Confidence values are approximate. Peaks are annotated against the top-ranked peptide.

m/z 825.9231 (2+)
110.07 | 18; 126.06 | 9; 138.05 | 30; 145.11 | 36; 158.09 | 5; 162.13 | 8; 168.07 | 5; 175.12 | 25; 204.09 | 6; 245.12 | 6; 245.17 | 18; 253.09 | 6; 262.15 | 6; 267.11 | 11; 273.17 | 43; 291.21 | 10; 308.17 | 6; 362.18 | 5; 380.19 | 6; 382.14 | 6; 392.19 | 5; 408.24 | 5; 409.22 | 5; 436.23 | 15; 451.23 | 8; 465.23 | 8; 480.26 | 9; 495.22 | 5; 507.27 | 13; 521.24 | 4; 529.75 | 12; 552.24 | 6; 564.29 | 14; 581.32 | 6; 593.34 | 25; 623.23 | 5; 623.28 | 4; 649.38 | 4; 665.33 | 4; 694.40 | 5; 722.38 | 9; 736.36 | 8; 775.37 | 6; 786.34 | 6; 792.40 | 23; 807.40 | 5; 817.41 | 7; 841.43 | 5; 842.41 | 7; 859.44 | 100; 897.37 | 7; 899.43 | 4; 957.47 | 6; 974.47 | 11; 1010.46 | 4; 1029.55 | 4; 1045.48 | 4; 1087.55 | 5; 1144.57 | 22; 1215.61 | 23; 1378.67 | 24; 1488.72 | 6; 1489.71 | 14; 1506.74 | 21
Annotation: 175.12 y1 +R | 262.15 y2 +S | 409.22 y3 +F | 480.26 y4 +A | 593.34 y5 +L | 722.38 y6 +E | 859.44 y7 +H | 974.47 y8 +D | 1087.55 y9 +L | 1144.57 y10 +G | 1215.61 y11 +A | 1378.67 y12 +Y | 273.17 b1 +[iTRAQ4plex]-Q | 436.23 b2 +Y | 507.27 b3 +A | 564.29 b4 +G | 792.40 b6 +LD | 465.23 b7++ +H | 529.75 b8++ +E | 158.09 y1-NH3 | 245.12 y2-NH3 | 392.19 y3-NH3 | 841.43 y7-H2O | 842.41 y7-NH3 | 775.37 b6-NH3 | 521.24 b8-NH3++ | 245.17 a1 | 408.24 a2 | 817.41 precursor-NH3++ | 253.09 internal DH | 267.11 internal HE | 362.18 internal HEL-H2O | 380.19 internal HEL | 382.14 internal DHE | 451.23 internal HELA | 495.22 internal LDHE | 110.07 H immonium | 145.11 intact tag
Match: [iTRAQ4plex]-QYAGLDHELAFSR
Confidence: 99%
Modified residues: an iTRAQ 4-plex tag on the N-terminus
Chemical formula: C71[13C]3H111N20[15N]O22
Mass error: +2.0 ppm
Matched intensity: 74%
Bonds covered: 12 of 12
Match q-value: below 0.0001
Species: Mus musculus
Neutral mass: 1649.832 Da
Residues the ladder does not order: none

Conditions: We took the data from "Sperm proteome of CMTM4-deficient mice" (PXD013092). Species of origin: Mus musculus. Recorded for this sample: material: sperm; itraq mix: Cmtm4 knockout and wild type. The digesting enzyme was trypsin. Note that the instrument was Q Exactive.